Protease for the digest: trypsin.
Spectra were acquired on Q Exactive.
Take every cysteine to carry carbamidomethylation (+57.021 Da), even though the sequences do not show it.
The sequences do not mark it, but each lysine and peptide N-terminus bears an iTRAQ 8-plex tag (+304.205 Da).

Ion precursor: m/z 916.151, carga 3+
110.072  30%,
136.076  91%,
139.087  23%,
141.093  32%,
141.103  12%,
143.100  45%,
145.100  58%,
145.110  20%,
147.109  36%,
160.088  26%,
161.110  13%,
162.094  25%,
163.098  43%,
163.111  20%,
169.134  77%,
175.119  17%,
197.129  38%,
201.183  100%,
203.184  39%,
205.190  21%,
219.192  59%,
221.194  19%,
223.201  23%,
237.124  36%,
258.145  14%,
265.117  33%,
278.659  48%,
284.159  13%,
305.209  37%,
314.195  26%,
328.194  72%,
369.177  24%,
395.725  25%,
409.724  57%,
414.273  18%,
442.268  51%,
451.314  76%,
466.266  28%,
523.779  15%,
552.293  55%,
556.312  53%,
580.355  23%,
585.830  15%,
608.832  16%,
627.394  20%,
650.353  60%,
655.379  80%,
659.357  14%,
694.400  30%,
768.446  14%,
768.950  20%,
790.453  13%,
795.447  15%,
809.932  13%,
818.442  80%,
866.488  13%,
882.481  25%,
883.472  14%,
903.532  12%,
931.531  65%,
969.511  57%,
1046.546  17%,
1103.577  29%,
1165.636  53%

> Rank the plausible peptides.
HNVYIN(+0.98)GITYTPVSSTNEK
Posterior probability: 0.99

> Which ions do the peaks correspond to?
m/z 451.31: y1 +K
m/z 580.36: y2 +E
m/z 694.40: y3 +N
m/z 795.45: y4 +T
m/z 882.48: y5 +S
m/z 969.51: y6 +S
m/z 1165.64: y8 +PV
m/z 442.27: b1 +H
m/z 556.31: b2 +N
m/z 278.66: b2++
m/z 655.38: b3 +V
m/z 328.19: b3++
m/z 818.44: b4 +Y
m/z 409.72: b4++
m/z 931.53: b5 +I
m/z 466.27: b5++
m/z 1046.55: b6 +N(+0.98)
m/z 523.78: b6++
m/z 1103.58: b7 +G
m/z 552.29: b7++
m/z 608.83: b8++ +I
m/z 659.36: b9++ +T
m/z 650.35: b9-H2O++
m/z 414.27: a1
m/z 790.45: a4
m/z 903.53: a5
m/z 169.13: internal PV-CO
m/z 197.13: internal PV
m/z 237.12: internal TY-CO
m/z 265.12: internal TY
m/z 284.16: internal PVS
m/z 110.07: Imm-H
m/z 136.08: Imm-Y
m/z 305.21: intact tag

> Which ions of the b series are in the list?
b1, b2, b3, b4, b5, b6, b7, b8 and b9.

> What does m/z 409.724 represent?
m/z 409.724, ion b4++, the first 4 residues (HNVY), charge 2+.

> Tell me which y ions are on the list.
y1, y2, y3, y4, y5, y6 and y8.

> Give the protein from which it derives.
Alpha-2-macroglobulin (A2M, P01023), residues 646 to 664.